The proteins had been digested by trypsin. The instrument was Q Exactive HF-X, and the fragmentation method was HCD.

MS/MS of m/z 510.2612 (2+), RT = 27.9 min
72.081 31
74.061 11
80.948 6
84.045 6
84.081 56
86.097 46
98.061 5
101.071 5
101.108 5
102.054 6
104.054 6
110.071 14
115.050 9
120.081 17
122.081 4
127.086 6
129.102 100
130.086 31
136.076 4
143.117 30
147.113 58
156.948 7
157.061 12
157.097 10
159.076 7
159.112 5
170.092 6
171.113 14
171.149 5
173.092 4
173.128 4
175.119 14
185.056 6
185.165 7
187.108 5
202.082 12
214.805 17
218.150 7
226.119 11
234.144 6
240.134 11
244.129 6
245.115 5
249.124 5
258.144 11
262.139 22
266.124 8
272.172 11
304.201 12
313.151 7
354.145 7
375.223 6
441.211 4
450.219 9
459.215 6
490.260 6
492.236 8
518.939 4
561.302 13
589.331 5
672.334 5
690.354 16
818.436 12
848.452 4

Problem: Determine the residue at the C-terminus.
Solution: Residue: lysine (K).

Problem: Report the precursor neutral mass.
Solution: Mass (neutral) 1018.508 Da, computed as (m/z − 1.00728) × 2.

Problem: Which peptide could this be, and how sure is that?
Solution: SNKEWLDK
Confidence in the match: almost certain
Could also be: none in contention

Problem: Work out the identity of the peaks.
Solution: immonium E-H2O = 84.045; immonium K-NH3 = 84.081; immonium L/I = 86.097; immonium K = 101.108; immonium E = 102.054; y1-H2O = 129.102; y1-NH3 = 130.086; y1 = 147.113; b2-NH3 = 185.056; b2 = 202.082; y2-H2O = 244.129; y2-NH3 = 245.115; y2 = 262.139; b3-NH3 = 313.151; y3 = 375.223; b4-H2O = 441.211; b4 = 459.215; y4 = 561.302; y5-H2O = 672.334; y6 = 818.436

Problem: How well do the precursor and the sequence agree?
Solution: Theoretical m/z 510.2615; mass error -0.5 ppm.